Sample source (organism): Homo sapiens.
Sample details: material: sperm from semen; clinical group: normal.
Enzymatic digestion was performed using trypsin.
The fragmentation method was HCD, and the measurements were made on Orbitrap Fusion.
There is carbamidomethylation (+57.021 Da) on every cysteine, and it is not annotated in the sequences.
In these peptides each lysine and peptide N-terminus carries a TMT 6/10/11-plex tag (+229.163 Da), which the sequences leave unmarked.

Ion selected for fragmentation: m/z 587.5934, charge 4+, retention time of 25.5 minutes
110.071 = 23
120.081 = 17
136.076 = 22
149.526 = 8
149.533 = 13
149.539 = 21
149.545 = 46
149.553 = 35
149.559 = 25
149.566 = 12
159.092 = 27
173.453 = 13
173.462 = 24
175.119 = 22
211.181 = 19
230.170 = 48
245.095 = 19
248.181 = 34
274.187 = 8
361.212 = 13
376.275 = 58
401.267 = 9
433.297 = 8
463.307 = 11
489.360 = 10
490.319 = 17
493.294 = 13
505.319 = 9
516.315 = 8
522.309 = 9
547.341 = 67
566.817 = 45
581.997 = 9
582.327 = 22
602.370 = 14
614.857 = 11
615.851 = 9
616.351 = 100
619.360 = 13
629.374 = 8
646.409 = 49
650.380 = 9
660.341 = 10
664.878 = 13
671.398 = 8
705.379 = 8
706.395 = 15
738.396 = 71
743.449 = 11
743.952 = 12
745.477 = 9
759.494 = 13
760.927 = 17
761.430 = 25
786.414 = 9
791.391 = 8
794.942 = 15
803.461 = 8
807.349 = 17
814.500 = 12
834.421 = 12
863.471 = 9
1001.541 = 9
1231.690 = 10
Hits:
#1 VKDTDDVPM[Oxidation]ILVGNK	99%
Modifications: oxidation on M9 | Elemental formula: C95[13C]12H182N21[15N]3O31S | Precursor mass error: +0.3 ppm | Explained intensity: 40% | Bond coverage: 10 of 14 | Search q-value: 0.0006
Fragment ions:
230.170: tag ion
376.275: y1
401.267: b3 2+
490.319: y2
547.341: y3
566.817: b6 2+
616.351: b7 2+
646.409: y4
664.878: b8 2+
738.396: b9 2+
759.494: y5
794.942: b10 2+
1231.690: b7